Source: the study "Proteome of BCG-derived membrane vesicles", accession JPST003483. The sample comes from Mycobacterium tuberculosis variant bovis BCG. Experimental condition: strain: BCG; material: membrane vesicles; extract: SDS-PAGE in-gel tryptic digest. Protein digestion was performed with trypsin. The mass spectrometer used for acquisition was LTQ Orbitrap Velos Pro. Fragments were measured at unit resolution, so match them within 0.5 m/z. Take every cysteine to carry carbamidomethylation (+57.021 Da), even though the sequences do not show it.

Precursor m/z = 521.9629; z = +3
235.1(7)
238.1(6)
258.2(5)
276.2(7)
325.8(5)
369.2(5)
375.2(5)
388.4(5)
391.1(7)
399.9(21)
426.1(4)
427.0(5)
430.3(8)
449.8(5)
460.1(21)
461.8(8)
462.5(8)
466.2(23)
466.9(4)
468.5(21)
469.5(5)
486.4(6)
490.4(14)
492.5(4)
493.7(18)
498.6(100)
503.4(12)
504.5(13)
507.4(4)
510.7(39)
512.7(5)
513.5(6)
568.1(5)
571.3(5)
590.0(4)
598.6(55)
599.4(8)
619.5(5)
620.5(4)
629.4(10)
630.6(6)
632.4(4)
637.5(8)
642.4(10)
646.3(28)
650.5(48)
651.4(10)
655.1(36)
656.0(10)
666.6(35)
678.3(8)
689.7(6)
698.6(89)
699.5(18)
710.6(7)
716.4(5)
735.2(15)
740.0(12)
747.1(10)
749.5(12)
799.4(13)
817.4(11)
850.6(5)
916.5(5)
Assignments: [(238.1, "b3-H2O"), (369.2, "b4"), (399.9, "y7(2+)"), (430.3, "y4"), (461.8, "b8(2+)"), (466.2, "y12(3+)"), (468.5, "y8(2+)"), (498.6, "y13(3+)"), (510.7, "b9(2+)"), (598.6, "y10(2+)"), (629.4, "b6"), (642.4, "y6"), (655.1, "y11(2+)"), (698.6, "y12(2+)"), (747.1, "y13(2+)")]
First choice: APSLFIHRPDALAR - 0.99
Calculated mass: 1562.8681 Da
Cleavages seen: 9 of 13
Protein's organism: Mycobacterium tuberculosis
Measured neutral mass: 1562.867 Da